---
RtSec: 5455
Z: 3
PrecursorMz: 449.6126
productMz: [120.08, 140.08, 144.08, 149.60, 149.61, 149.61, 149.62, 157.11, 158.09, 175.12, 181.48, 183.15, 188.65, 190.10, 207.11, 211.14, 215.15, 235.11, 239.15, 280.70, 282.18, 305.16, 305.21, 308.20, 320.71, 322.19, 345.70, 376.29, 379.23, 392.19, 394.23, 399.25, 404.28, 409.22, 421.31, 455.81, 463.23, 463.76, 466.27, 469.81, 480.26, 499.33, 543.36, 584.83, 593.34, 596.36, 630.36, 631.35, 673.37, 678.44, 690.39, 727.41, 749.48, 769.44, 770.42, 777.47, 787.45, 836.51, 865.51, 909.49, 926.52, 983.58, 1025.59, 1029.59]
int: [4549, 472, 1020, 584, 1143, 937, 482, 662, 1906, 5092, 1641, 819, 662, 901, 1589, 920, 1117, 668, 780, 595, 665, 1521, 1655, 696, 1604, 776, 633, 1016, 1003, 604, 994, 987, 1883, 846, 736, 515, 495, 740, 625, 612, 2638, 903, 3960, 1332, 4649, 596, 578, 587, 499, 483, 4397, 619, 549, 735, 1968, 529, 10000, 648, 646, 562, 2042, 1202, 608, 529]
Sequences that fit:
1) [+304.2071]-VRPPLASFR | 99%
Modified residues: a TMTpro tag on the N-terminus; Calculated mass: 1345.8155 Da; Share of listed intensity explained: 74%; Bonds covered: 8 of 8; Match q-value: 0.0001
Peaks accounted for:
m/z 120.08: imm(F)
m/z 157.11: y1-H2O
m/z 158.09: y1-NH3
m/z 175.12: y1
m/z 183.15: int. PL-CO
m/z 207.11: int. SF-CO
m/z 211.14: int. PL
m/z 235.11: int. SF
m/z 280.70: b2(2+)
m/z 282.18: int. PLA
m/z 305.16: y2-NH3
m/z 305.21: whole tag
m/z 308.20: int. PPL
m/z 320.71: b3-NH3(2+)
m/z 322.19: y2
m/z 345.70: y6(2+)
m/z 376.29: a1
m/z 379.23: int. PPLA
m/z 392.19: y3-NH3
m/z 394.23: y7(2+)
m/z 404.28: b1
m/z 409.22: y3
m/z 463.23: y4-NH3
m/z 463.76: y8-NH3(2+)
m/z 466.27: int. PPLAS
m/z 469.81: b6(2+)
m/z 480.26: y4
m/z 543.36: b2-NH3
m/z 593.34: y5
m/z 673.37: y6-NH3
m/z 690.39: y6
m/z 769.44: y7-H2O
m/z 770.42: y7-NH3
m/z 787.45: y7
m/z 926.52: y8-NH3

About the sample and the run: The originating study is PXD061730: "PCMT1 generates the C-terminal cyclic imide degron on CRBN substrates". The study's record names Homo sapiens and Mus musculus. Conditions of this sample: run type: fraction series; material: hippocampus; tmt channels: wild type and Crbn knockout mice (4 each); fraction: 14. Peptides were generated by digestion with trypsin. Spectra were recorded on Orbitrap Eclipse using HCD fragmentation.